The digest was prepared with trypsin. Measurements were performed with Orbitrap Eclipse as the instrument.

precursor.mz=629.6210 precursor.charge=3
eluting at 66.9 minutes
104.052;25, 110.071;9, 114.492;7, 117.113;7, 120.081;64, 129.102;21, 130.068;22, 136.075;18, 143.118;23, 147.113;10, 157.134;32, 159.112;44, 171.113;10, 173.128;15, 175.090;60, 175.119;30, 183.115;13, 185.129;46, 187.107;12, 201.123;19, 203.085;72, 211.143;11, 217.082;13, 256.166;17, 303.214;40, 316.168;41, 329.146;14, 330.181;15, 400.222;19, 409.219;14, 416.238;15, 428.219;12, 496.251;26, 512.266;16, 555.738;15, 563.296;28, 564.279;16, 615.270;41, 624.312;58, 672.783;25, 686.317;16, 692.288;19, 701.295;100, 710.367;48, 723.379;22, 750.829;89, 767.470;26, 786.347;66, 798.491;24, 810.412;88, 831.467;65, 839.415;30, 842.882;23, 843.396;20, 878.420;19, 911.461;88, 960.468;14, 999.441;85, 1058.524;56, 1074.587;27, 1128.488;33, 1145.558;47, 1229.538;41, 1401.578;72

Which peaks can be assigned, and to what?
* 175.119 = y1
* 303.214 = y2
* 563.296 = y4
* 710.367 = y5
* 839.415 = y6
* 999.441 = y7
* 1128.488 = y8
* 1229.538 = y9
* 615.270 = y9^2
* 672.783 = y10^2
* 1401.578 = y11
* 701.295 = y11^2
* 750.829 = y12^2
* 786.347 = y13^2
* 842.882 = y14^2
* 203.085 = b2
* 316.168 = b3
* 555.738 = y8-H2O^2
* 692.288 = y11-H2O^2
* 175.090 = a2
* 143.118 = internal-AV-CO
* 157.134 = internal-AL-CO
* 171.113 = internal-AV
* 185.129 = internal-AL
* 217.082 = internal-DT
* 256.166 = internal-ALA
* 104.052 = immonium M
* 120.081 = immonium F

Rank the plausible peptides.
1) MALAVGDTEC[Carbamidomethyl]EFMEKR (confidence 99%)
Probably mixed in: LSFTSVQSFSR, 2+, precursor 629.83. Ions: b2 201.123, y3 409.219, y4 496.251, y5 624.312, y6 723.379, y7 810.412, y8 911.461, y9 1058.524, y10 1145.558